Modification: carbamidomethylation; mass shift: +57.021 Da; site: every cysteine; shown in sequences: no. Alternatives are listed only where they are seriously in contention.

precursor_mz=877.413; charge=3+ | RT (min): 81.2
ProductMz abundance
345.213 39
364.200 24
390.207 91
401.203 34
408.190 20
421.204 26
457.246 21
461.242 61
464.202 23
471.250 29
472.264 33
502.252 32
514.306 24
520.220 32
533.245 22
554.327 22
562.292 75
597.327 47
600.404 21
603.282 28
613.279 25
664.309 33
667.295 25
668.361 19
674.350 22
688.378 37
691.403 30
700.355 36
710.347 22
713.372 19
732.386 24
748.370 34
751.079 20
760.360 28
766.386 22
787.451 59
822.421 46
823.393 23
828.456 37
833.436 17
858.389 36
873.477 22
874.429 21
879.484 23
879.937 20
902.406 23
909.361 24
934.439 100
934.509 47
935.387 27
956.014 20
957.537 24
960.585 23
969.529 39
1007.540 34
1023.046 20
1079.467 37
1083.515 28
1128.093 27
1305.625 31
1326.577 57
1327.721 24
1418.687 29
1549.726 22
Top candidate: ALSETLDM(+15.99)NSLLNMFADWTASQR, fairly high
Modified residues: oxidation on M8
Theoretical neutral mass: 2629.2152 Da
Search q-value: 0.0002
Precursor neutral mass: 2629.217 Da
Order not shown by the fragments: A1-E4, L6-L12, A16-D17, S21-R23
Ion assignments:
| m/z | ion |
|---|---|
| 390.207 | y3+ |
| 401.203 | b4+ |
| 461.242 | y4+ |
| 502.252 | b5+ |
| 520.220 | internal FADW |
| 562.292 | y5+ |
| 597.327 | b6-H2O+ |
| 748.370 | y6+ |
| 934.439 | y8+ |
| 1326.577 | y11+ |
| 1418.687 | b13+ |
| 1549.726 | b14+ |

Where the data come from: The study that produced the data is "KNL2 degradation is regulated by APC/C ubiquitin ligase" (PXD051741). The sample was taken from Arabidopsis thaliana. Recorded for this sample: extract: IgG bead affinity purification, in-gel tryptic digest. Proteins were digested with trypsin. The data come from maXis.